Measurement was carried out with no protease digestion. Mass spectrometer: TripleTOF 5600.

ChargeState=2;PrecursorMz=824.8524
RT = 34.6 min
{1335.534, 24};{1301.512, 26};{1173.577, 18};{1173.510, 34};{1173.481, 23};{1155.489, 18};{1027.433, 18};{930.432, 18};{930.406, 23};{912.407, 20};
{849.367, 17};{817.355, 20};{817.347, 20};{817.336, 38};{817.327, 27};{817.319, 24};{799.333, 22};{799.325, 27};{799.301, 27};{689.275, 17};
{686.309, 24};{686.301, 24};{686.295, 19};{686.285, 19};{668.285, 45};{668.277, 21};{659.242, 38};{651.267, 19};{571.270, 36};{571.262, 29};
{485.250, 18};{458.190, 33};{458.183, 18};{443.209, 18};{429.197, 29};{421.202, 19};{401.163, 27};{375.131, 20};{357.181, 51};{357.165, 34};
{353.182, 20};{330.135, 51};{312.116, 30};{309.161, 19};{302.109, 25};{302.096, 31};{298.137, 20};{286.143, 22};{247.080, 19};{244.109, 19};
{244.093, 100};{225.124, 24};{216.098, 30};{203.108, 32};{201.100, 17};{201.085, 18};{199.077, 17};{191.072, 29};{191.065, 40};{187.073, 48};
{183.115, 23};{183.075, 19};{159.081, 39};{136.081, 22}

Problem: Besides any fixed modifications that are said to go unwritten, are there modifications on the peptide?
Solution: No.

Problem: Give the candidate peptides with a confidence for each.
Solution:
  EAELQDMINEVDADG (very high, 99%)

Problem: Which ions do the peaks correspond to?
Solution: y(2) at 191.065, b(2) at 201.085, b(3) at 330.135, b(4) at 443.209, b(5) at 571.270, b(6) at 686.301, b(7) at 817.336, b(8) at 930.432, b(10) at 1173.510, y(3)-H2O at 244.093, y(5)-H2O at 458.190, b(2)-H2O at 183.075, b(3)-H2O at 312.116, b(6)-H2O at 668.285, b(7)-H2O at 799.333, b(8)-H2O at 912.407, b(9)-NH3 at 1027.433, b(10)-H2O at 1155.489, int DAD at 302.096, int QDM at 375.131, int VDAD at 401.163, int NEVD at 458.183

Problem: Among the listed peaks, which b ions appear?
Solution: b2, b3, b4, b5, b6, b7, b8 and b10.